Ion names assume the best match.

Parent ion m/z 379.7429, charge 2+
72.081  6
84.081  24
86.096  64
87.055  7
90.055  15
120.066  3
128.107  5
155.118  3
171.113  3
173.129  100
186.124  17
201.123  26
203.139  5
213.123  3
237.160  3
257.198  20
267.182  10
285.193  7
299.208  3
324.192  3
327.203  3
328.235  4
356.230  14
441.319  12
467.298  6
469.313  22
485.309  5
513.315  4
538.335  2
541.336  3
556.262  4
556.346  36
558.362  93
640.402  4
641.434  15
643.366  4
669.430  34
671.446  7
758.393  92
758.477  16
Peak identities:
a2 173.129
y6 558.362
immonium L/I 86.096
b6 556.346
b7 669.430
b2 201.123
immonium K-NH3 84.081
internal GK 186.124
prec 758.477
a7 641.434
y1 90.055
internal GKVA 356.230
internal GKV 285.193
y7 671.446
b5-H2O 467.298
immonium V 72.081
b5 485.309
y2 203.139
internal LGK 299.208
y6-NH3 541.336
internal LG 171.113
b6-H2O 538.335
Assignment: SLGKVAIA 99%
Modifications: none | Calculated monoisotopic mass: 757.4698 Da | Error: +1.9 ppm | Organism: Homo sapiens | Precursor neutral mass: 757.471 Da

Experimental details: The origin of the sample is Homo sapiens. Enzyme: none (no digestion step). Measurements were performed with Orbitrap Fusion as the instrument.